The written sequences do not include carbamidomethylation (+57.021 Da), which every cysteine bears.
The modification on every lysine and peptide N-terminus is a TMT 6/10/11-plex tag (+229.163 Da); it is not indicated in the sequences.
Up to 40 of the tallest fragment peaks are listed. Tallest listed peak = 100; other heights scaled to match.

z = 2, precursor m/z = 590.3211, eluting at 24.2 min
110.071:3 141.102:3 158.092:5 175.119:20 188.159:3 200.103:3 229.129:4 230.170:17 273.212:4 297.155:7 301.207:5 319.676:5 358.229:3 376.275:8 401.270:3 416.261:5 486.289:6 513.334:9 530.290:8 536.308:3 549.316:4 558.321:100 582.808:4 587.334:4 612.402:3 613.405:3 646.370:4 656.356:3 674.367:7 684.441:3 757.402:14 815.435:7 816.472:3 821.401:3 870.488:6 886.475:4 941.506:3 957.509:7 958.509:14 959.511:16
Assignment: AGQTSM[Oxidation]IAR - 0.99
Monoisotopic mass: 1178.6280 Da
Precursor error: -0.3 ppm
Share of listed intensity explained: 65%
Bonds covered: 7 of 8
Measured neutral mass: 1178.628 Da
Residues the ladder does not order: I7-A8
Annotation: 558.32 -> p-CH4SO++, 175.12 -> y1+, 230.17 -> whole tag, 757.40 -> b6-CH4SO+, 297.16 -> y5++, 815.44 -> y8-CH4SO+, 674.37 -> b5+, 486.29 -> b3+, 870.49 -> b7-CH4SO+, 301.21 -> b1+, 158.09 -> y1-NH3+, 229.13 -> y2-NH3+, 587.33 -> b4+, 273.21 -> a1+, 646.37 -> a5+, 656.36 -> b5-H2O+, 821.40 -> b6+, 358.23 -> b2+

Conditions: enzyme=trypsin.